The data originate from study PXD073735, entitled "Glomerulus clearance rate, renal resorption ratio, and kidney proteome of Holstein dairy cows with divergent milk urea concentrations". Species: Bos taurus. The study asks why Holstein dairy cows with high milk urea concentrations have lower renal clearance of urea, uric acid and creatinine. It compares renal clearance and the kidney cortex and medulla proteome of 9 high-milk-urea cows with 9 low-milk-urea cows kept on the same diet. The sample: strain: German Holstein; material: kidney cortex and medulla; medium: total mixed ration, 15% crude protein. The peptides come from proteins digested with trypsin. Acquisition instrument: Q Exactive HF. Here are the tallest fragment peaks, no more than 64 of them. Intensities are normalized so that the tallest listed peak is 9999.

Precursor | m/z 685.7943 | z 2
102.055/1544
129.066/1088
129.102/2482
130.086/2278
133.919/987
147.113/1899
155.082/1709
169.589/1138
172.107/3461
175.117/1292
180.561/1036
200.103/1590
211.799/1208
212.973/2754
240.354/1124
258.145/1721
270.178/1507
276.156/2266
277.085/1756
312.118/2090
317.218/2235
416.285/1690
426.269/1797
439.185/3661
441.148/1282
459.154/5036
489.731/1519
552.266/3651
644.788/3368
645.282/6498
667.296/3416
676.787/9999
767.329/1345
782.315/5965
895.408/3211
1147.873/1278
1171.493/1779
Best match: QAEM[+15.9949]LDDLM[+31.9898]EK
P(correct): 0.90
Modifications: oxidation on M4 and dioxidation on M9; Formula: C54H91N13O24S2; Calculated monoisotopic mass: 1369.5741 Da; Explained intensity: 62%; Protein match: Adenylate kinase 2, mitochondrial (AK2, P08166); Species: Bos taurus; Order not fixed by the main ion series: Q1-A2, E3-M4
Fragment matches: Imm-E = 102.055; y1-18 = 129.102; y1-17 = 130.086; y1 = 147.113; a2 = 172.107; b2 = 200.103; y2-18 = 258.145; y2 = 276.156; internal-EM[+15.9949] = 277.085; b3-17 = 312.118; y3 = 439.185; b4-17 = 459.154; y4 = 552.266; y5 = 667.296; prec-18^2 = 676.787; y6 = 782.315; y7 = 895.408; y9 = 1171.493